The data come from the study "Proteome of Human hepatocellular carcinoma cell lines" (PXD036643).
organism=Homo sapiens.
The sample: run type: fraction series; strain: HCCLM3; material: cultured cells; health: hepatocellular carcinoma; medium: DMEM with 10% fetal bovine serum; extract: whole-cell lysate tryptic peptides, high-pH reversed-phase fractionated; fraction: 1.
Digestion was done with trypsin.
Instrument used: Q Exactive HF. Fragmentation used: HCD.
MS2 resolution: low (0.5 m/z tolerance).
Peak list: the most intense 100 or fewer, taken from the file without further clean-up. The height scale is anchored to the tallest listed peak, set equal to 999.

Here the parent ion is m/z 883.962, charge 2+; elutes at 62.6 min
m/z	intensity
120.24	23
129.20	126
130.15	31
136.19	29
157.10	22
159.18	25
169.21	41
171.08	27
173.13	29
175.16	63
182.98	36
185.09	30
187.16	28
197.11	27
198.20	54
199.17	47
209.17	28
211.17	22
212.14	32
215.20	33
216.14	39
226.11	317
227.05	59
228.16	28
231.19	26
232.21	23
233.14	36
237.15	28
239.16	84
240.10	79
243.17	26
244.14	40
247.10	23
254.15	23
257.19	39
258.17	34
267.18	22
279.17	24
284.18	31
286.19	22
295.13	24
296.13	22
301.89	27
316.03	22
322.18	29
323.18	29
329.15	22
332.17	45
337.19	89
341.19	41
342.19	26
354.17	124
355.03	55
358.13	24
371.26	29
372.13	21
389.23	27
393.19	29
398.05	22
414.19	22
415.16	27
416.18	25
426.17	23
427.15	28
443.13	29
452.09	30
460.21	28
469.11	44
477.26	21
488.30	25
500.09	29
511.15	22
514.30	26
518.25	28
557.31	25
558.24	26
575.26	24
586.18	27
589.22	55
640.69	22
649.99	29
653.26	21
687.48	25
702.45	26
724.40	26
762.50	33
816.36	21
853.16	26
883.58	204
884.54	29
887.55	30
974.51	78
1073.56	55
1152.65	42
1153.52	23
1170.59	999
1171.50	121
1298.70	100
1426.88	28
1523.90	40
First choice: NEPQKPVSAYALFFR [99%]
Mods: none; Monoisotopic mass: 1765.9152 Da; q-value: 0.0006; Order taken from the database: N1-E2, Q4-K5, Y10-F13
Assignments: 136.19 imm(Y), 157.10 y1-H2O, 175.16 y1, 216.14 a2, 226.11 b2-H2O, 244.14 b2, 322.18 y2, 341.19 b3, 816.36 y6, 887.55 y7, 974.51 y8, 1073.56 y9, 1152.65 y10-H2O, 1170.59 y10, 1171.50 y10 isotope, 1298.70 y11 or b12, 1426.88 y12, 1523.90 y13